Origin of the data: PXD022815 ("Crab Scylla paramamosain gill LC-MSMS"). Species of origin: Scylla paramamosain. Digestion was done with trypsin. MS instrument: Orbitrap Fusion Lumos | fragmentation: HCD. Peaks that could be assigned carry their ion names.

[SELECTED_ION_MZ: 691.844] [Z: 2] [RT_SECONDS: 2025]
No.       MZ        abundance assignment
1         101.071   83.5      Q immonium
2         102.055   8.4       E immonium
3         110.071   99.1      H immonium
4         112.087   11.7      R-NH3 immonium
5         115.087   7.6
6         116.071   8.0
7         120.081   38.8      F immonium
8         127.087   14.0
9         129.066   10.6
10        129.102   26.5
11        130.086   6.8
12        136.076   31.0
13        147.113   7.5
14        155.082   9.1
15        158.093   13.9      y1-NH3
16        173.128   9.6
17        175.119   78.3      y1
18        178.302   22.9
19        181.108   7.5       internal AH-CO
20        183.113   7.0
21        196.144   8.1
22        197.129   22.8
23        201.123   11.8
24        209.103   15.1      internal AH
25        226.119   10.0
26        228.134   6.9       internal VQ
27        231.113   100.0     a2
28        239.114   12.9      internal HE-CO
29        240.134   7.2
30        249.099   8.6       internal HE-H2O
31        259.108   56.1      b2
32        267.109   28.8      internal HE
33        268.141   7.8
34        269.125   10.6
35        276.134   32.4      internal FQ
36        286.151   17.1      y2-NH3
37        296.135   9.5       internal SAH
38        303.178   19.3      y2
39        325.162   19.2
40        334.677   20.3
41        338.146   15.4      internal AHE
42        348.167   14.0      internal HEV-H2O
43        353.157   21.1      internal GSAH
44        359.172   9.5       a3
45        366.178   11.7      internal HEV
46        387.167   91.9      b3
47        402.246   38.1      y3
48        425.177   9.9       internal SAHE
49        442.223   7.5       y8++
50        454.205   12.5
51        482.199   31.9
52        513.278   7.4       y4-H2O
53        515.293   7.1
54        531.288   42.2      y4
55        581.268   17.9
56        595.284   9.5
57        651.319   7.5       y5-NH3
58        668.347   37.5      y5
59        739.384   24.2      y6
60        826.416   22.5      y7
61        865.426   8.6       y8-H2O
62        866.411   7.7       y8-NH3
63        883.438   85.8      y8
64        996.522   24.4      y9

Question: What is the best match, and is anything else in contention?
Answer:
#1 [-17.0265]-QFQLGSAHEVQR - confident, 99%

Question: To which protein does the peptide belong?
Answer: Spectrin alpha chain (O3P69_001268, A0AAW0UPI8), residues 1174 to 1185.

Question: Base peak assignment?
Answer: Ion a2 is the peak at m/z 231.113: the first 2 residues (QF), charge 1+, minus CO.

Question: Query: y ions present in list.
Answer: y1, y2, y3, y4, y5, y6, y7, y8 and y9.

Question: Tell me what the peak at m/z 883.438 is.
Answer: The ion observed at m/z 883.438 is y8. It represents the last 8 residues (GSAHEVQR), charge 1+.